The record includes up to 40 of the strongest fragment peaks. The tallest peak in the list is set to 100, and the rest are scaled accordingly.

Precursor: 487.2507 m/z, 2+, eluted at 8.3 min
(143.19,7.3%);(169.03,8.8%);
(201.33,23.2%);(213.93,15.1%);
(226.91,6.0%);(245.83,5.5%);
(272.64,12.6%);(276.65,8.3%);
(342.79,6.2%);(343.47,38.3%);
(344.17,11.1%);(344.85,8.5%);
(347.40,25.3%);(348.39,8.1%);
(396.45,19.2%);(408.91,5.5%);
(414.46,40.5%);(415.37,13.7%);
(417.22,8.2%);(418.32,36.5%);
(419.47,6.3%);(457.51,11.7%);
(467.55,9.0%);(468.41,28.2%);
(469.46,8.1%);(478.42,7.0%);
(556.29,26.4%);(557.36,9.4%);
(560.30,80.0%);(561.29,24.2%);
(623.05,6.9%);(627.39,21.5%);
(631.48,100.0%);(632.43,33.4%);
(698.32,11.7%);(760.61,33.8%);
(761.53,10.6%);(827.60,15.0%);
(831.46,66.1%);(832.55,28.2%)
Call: AAAEAAAAAEK
ID confidence: 99%
Molecular formula: C40H68N12O16 | Calculated monoisotopic mass: 972.4876 Da | Precursor mass error: -0.8 ppm | Bond coverage: 8 of 10 | Source protein: Peptidase (SLIV_17860, A0ABM5R2R7) | Protein's organism: Streptomyces lividans | Stretches of unproven order: none
Fragment matches:
ion	m/z
y7+	631.48
y6+	560.30
y9+	831.46
b5+	414.46
b4+	343.47
y4+	418.32
y8+	760.61
y7+ M+1	632.43
y9+ M+1	832.55
b7+	556.29
y3+	347.40
y6+ M+1	561.29
b8+	627.39
b10+	827.60
b5+ M+1	415.37
b9+	698.32
y8+ M+1	761.53
b7+ M+1	557.36
b2+	143.19
precursor-H2O++	478.42
y4+ M+1	419.47

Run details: The sample comes from Streptomyces lividans TK24. Experimental condition: strain: TK24; material: culture supernatant (secretome); medium: minimal medium; time: late-log exponential phase; method: in-solution digestion. Protease: trypsin. Fragmentation = CID. Fragment tolerance: 0.5 m/z.